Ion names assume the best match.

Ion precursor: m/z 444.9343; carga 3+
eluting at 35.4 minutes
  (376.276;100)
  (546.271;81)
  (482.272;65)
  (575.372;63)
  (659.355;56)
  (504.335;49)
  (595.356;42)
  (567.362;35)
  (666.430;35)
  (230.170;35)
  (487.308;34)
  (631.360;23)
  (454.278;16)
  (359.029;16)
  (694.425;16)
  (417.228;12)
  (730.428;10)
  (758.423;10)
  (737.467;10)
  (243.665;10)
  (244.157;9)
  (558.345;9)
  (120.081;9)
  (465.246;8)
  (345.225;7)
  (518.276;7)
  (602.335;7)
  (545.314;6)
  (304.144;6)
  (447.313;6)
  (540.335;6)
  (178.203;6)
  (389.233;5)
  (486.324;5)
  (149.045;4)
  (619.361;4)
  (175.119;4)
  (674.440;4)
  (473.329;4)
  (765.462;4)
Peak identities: 376.28 [y1], 504.34 [y2], 575.37 [y3], 674.44 [y4], 304.14 [b2], 417.23 [b3], 546.27 [b4], 659.36 [b5], 758.42 [b6], 486.32 [y2-H2O], 487.31 [y2-NH3], 244.16 [y2-NH3 2+], 558.35 [y3-NH3], 482.27 [b4-CH4SO], 595.36 [b5-CH4SO], 694.43 [b6-CH4SO], 765.46 [b7-CH4SO], 389.23 [a3], 518.28 [a4], 631.36 [a5], 730.43 [a6], 230.17 [cleaved tag]
Proposed sequence: RM[Oxidation]LELVAQK[TMT6plex]
Assignment confidence: almost certain, 99%
Runners-up: -
Modified residues: oxidation on M2 and a TMT 6/10/11-plex tag on K9
Elemental formula: C55[13C]4H106N15[15N]O16S
Calculated monoisotopic mass: 1331.7798 Da
Precursor error: +1.0 ppm
Protein's organism: Mus musculus

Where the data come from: Origin (species): Mus musculus. Conditions of this sample: run type: fraction series; material: liver; genotype: Hlcs floxed; time: 24 h fasted; tmt mix: eGFP-injected control and iCre-injected Hlcs liver knockout; fraction: 17. The enzyme used for digestion was trypsin. Acquisition: HCD on Orbitrap Fusion Lumos.